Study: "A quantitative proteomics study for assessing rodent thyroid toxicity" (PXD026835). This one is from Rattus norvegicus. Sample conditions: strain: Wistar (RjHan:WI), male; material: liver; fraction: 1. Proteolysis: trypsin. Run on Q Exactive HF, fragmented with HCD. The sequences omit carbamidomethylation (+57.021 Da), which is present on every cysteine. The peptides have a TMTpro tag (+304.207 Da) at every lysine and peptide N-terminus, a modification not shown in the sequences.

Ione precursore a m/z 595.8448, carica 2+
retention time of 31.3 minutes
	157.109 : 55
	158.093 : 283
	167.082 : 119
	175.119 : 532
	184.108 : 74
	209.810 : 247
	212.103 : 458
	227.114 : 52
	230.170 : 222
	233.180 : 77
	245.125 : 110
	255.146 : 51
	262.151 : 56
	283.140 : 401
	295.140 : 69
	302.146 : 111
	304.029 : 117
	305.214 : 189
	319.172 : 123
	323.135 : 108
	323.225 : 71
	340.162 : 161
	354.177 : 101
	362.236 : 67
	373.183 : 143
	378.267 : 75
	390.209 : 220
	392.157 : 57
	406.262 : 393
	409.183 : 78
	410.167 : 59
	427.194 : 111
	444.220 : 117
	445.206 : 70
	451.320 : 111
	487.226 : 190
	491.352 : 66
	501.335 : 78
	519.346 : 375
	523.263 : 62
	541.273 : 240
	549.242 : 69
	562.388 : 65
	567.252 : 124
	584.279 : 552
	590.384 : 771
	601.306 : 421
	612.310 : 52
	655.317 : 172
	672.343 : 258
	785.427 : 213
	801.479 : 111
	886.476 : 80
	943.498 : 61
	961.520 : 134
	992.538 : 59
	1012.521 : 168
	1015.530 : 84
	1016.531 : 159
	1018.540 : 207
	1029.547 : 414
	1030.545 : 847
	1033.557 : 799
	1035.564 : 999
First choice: TIAPNAGSR
Estimated probability: 0.99
Mods: only the fixed ones; Bonds covered: 7 of 8; Protein match: Peroxisomal multifunctional enzyme type 2 (Hsd17b4, P97852); Residues: 191-199; Precursor neutral mass: 1189.675 Da; Order not shown by the fragments: P4-N5
Labelled peaks: [(175.119, "y1"), (262.151, "y2"), (319.172, "y3"), (390.209, "y4"), (601.306, "y6"), (672.343, "y7"), (785.427, "y8"), (406.262, "b1"), (519.346, "b2"), (590.384, "b3"), (801.479, "b5"), (157.109, "y1-H2O"), (158.093, "y1-NH3"), (245.125, "y2-NH3"), (302.146, "y3-NH3"), (373.183, "y4-NH3"), (487.226, "y5-NH3"), (584.279, "y6-NH3"), (655.317, "y7-NH3"), (501.335, "b2-H2O"), (378.267, "a1"), (491.352, "a2"), (562.388, "a3"), (184.108, "int PN-CO"), (212.103, "int PN"), (283.140, "int APN"), (340.162, "int PNAG"), (354.177, "int APNA"), (427.194, "int PNAGS"), (305.214, "cleaved tag")]